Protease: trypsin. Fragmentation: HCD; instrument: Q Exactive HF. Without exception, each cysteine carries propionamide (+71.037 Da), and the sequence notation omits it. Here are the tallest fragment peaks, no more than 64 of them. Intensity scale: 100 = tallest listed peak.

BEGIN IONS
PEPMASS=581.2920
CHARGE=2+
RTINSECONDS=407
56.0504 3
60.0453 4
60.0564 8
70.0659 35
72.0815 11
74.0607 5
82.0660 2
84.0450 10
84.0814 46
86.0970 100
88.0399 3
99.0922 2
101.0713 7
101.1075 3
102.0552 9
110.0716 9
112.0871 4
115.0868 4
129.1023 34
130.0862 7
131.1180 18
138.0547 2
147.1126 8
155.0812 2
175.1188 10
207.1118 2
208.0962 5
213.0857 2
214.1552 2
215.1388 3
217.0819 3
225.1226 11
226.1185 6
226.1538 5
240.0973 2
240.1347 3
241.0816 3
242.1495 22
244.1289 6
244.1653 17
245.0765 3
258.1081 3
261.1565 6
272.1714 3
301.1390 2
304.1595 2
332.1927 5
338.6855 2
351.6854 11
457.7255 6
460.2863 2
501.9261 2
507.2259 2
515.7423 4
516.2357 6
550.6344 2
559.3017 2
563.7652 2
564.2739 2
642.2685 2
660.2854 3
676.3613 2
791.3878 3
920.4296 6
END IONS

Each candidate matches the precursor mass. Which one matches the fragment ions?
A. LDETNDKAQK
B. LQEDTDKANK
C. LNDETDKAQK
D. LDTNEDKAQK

B, which is LQEDTDKANK. Tally of matched b and y ions: 1 for A, 9 for B, 1 for C and 1 for D.

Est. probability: 0.99
Marked peaks:
- 74.06: imm T
- 84.05: imm E-H2O
- 84.08: imm K-NH3
- 86.10: imm L/I
- 88.04: imm D
- 101.07: imm Q
- 101.11: imm K
- 102.06: imm E
- 129.10: y1-H2O
- 130.09: y1-NH3
- 147.11: y1
- 214.16: a2
- 225.12: b2-NH3
- 242.15: b2
- 244.13: y2-NH3
- 261.16: y2
- 332.19: y3
- 338.69: y6²⁺
- 460.29: y4
- 515.74: y9-H2O²⁺
- 516.24: y9-NH3²⁺
- 676.36: y6
- 791.39: y7
- 920.43: y8